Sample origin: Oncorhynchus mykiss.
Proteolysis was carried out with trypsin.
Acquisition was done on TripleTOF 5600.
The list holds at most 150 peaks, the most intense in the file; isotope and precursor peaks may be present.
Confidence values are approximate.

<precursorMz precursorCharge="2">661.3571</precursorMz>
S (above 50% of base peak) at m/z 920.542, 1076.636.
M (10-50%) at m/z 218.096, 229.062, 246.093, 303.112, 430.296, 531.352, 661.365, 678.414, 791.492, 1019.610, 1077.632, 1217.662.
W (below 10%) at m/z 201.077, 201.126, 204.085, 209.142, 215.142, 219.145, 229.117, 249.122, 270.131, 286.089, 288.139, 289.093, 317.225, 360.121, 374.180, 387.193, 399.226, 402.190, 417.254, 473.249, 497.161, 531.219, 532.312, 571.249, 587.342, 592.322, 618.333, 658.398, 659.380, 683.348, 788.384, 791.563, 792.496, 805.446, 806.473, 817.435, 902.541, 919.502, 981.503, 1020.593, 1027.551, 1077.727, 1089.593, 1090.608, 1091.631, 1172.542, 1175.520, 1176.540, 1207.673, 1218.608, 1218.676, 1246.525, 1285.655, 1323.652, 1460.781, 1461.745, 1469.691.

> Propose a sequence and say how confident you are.
NMGVEIFTLGIK
Assignment confidence: good, 90%

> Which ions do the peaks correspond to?
218.096: a2, 229.062: b2-NH3, 229.117: internal VE, 246.093: b2, 249.122: internal FT, 286.089: b3-NH3, 288.139: internal MGV, 303.112: b3, 399.226: internal GVEI, 430.296: y4, 531.219: b5, 531.352: y5, 661.365: precursor++, 678.414: y6, 791.492: y7, 792.496: y7 iso1, 902.541: y8-H2O, 920.542: y8, 1019.610: y9, 1076.636: y10, 1077.632: y10 iso1, 1207.673: y11

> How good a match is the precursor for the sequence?
The calculated m/z comes out at 661.3629, for an error of -8.7 ppm.

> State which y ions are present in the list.
y4, y5, y6, y7, y8, y9, y10 and y11.

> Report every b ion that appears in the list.
b2, b3 and b5.